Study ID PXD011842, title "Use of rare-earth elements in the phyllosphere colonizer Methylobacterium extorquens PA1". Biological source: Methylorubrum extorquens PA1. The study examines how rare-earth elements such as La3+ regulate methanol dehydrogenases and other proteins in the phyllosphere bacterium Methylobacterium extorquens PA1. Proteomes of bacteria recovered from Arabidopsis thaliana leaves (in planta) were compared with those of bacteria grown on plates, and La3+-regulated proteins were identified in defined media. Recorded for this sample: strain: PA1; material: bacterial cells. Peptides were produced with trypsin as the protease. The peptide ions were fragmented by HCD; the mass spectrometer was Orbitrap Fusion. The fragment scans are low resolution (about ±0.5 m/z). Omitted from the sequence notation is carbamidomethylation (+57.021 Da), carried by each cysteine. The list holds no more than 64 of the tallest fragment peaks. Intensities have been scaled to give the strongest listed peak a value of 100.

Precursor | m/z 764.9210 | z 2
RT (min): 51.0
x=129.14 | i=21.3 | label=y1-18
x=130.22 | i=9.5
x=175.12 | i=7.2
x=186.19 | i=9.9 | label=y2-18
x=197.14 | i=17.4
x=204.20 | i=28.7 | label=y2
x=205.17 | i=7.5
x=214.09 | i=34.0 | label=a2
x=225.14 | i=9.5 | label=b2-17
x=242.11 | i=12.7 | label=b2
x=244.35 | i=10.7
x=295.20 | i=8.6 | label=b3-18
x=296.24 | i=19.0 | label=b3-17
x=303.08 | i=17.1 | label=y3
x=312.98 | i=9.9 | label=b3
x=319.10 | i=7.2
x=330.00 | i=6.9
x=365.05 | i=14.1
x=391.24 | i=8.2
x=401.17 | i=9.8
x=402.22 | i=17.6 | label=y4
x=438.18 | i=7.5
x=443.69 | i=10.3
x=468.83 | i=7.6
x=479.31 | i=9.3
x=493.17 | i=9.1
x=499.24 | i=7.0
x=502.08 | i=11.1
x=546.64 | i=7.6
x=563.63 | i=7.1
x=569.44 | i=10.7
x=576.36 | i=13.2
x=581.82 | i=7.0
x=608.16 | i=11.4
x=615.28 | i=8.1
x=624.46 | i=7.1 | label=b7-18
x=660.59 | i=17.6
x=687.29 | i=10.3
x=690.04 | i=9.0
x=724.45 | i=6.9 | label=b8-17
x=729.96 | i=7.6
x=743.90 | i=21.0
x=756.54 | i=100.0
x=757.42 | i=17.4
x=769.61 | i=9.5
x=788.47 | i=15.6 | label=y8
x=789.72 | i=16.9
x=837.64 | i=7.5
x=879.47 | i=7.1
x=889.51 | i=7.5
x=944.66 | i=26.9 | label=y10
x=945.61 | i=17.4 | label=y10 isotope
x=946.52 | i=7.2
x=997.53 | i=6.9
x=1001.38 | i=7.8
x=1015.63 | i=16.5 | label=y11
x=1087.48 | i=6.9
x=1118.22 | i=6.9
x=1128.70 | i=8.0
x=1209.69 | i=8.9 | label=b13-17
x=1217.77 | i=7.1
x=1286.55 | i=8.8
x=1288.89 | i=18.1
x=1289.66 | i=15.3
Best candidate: QIASNAGVEGSIVVGK
Est. probability: 0.99
Explained intensity: 34%
Precursor neutral mass: 1527.827 Da